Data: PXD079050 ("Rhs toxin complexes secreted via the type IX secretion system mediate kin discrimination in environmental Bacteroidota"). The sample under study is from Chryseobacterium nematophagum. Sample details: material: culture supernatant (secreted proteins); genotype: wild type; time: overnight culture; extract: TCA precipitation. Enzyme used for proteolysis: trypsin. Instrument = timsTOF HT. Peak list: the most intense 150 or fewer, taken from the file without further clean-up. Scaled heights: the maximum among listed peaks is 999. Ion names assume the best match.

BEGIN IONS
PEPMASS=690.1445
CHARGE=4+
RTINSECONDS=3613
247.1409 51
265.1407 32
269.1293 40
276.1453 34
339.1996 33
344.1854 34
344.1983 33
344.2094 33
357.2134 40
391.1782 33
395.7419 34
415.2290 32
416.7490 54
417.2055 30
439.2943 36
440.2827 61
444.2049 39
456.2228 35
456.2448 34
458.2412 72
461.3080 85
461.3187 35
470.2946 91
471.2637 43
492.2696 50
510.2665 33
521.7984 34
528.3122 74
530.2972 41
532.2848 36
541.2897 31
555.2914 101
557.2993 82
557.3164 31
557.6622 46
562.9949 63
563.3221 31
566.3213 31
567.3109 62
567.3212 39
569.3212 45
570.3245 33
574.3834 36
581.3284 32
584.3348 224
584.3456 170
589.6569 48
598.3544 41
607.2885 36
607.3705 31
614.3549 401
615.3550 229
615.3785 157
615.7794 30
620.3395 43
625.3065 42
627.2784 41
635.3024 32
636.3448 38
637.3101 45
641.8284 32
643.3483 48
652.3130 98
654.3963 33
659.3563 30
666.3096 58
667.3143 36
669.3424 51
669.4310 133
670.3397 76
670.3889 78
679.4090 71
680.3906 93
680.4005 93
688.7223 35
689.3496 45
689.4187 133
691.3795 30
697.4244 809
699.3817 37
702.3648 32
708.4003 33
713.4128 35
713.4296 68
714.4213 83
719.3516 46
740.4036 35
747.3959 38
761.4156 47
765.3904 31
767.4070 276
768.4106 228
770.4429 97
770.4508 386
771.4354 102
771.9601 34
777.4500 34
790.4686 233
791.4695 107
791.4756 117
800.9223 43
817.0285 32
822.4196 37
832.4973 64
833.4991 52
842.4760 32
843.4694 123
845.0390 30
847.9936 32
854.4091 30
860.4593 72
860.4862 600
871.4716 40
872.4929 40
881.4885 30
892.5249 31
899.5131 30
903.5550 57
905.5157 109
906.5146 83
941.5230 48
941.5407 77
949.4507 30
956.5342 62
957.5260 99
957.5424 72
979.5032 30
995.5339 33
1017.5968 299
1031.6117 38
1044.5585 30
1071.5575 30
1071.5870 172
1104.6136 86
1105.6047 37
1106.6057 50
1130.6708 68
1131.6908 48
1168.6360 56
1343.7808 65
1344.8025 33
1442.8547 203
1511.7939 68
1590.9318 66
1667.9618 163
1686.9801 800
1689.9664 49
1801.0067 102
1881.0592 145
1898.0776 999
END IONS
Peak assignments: 1898.08 = y_17, 697.42 = b_6, 1686.98 = y_15, 860.49 = b_7, 1017.60 = y_9, 790.47 = y_7, 1442.85 = y_13, 1071.59 = b_9, 584.35 = b_5, 615.38 = y_11++, 1881.06 = y_17-NH3, 669.43 = a_6, 843.47 = b_7-NH3, 791.48 = y_7 13C, 791.47 = y_7 13C, 1801.01 = y_16, 555.29 = int PNPFV, 680.40 = b_6-NH3, 470.29 = b_4, 461.31 = y_4, 670.39 = int PFVNVI, 458.24 = int NPFV, 957.54 = b_8, 679.41 = b_6-H2O, 1130.67 = y_10, 1511.79 = b_13-NH3, 1343.78 = y_12, 832.50 = a_7, 562.99 = y_15+++, 567.31 = b_5-NH3, 903.56 = y_8, 1168.64 = b_10, 833.50 = a_7 13C, 357.21 = b_3, 699.38 = b_12-NH3++, 574.38 = y_5, 456.22 = int PNPF, 713.41 = y_13-NH3++, 395.74 = y_7++, 456.24 = int EVIN, 344.20 = int PFV, 339.20 = b_3-H2O, 842.48 = b_7-H2O, 566.32 = b_5-H2O
Top candidate: KEVINLYPNPFVNVINITDISKVK
Match confidence: highly likely, 90%
Competing matches: KEVINLYPNPFVNLVNITDISKVK (less likely, 10%)
Calculated mass: 2756.5477 Da; Error: +0.4 ppm; Explained intensity: 51%; Protein match: T9SS C-terminal target domain-containing protein (D1632_13480, A0A3M7L7M7); Species: Chryseobacterium nematophagum; Precursor neutral mass: 2756.549 Da